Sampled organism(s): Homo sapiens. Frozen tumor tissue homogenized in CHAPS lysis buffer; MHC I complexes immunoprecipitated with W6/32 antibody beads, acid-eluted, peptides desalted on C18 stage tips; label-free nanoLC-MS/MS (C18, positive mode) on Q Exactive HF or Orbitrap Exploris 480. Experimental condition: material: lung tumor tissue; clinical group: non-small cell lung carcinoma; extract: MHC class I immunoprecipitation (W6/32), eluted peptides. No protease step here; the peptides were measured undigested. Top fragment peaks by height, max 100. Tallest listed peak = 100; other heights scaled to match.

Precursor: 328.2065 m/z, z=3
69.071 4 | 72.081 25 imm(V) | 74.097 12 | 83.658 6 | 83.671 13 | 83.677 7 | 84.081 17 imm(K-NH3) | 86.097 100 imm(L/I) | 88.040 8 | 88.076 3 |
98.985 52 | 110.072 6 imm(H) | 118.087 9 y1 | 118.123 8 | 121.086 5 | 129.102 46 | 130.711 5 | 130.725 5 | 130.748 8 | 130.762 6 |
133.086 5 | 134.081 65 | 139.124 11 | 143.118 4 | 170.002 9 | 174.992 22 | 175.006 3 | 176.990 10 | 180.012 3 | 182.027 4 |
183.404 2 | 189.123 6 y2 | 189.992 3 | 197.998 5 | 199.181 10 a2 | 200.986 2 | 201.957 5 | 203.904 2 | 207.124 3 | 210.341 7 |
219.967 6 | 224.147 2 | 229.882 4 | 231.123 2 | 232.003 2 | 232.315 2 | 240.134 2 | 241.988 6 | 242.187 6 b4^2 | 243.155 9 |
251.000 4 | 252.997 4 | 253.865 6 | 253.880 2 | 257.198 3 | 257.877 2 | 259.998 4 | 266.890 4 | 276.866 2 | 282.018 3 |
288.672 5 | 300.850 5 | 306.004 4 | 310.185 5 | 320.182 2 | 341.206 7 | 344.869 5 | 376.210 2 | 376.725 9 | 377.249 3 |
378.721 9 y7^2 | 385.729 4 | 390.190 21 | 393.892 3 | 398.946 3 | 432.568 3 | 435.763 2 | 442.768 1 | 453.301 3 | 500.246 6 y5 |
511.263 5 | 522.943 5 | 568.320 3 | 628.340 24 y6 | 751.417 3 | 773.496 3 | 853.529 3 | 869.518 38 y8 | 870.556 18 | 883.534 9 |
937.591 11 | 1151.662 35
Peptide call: ILKKSSHAV
Confidence: 99%
Not ruled out: n/a
Mods: none | Elemental formula: C44H79N13O12 | Intensity explained: 30% | Bond coverage: 6 of 8 | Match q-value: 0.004 | Protein match: Ataxin-10 (ATXN10, Q9UBB4) | Organism: Homo sapiens | Observed mass: 981.598 Da | Residues whose order the peaks leave open: S5-H7